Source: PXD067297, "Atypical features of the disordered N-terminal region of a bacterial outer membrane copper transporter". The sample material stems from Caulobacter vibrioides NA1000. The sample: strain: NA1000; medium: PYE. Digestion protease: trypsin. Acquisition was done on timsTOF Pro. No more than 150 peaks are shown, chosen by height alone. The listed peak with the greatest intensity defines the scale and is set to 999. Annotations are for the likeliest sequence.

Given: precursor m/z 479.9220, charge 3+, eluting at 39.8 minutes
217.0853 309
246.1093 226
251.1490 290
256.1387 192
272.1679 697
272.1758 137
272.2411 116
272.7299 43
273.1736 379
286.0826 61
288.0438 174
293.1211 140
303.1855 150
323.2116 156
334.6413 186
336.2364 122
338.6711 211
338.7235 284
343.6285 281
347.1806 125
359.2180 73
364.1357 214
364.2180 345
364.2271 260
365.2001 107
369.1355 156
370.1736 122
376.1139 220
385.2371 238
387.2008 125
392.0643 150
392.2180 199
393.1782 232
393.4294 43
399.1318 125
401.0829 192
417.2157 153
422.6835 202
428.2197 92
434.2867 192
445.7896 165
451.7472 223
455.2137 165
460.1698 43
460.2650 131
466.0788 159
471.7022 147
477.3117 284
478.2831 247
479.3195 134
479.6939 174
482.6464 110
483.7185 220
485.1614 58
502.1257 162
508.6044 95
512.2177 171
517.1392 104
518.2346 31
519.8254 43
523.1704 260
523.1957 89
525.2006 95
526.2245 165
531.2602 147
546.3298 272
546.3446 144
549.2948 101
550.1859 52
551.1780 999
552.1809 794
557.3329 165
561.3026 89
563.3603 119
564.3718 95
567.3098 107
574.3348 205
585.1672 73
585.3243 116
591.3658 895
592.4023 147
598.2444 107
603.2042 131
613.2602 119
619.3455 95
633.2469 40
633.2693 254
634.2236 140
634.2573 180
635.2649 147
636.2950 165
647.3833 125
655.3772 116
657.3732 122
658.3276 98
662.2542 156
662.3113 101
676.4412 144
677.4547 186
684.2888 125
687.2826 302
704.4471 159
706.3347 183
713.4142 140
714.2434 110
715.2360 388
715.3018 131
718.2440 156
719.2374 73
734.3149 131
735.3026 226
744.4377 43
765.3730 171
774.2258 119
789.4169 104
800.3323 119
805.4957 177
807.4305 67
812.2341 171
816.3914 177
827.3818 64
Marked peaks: 272.1679 y2; 387.2008 y3; 518.2346 y4; 633.2693 y5; 734.3149 y6; 364.2271 b3; 477.3117 b4; 591.3658 b5; 704.4471 b6; 805.4957 b7; 370.1736 y3-NH3; 574.3348 b5-NH3; 336.2364 a3
First choice: LLHLNLTDMDPR
ID confidence: 0.98
Modifications: none | Molecular formula: C62H104N18O19S | Precursor error: -0.3 ppm | Cleavages seen: 8 of 11 | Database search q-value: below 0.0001 | Measured neutral mass: 1436.744 Da | Cleavage: one end was not made by the enzyme | Residues the ladder does not order: L1-H3, P11-R12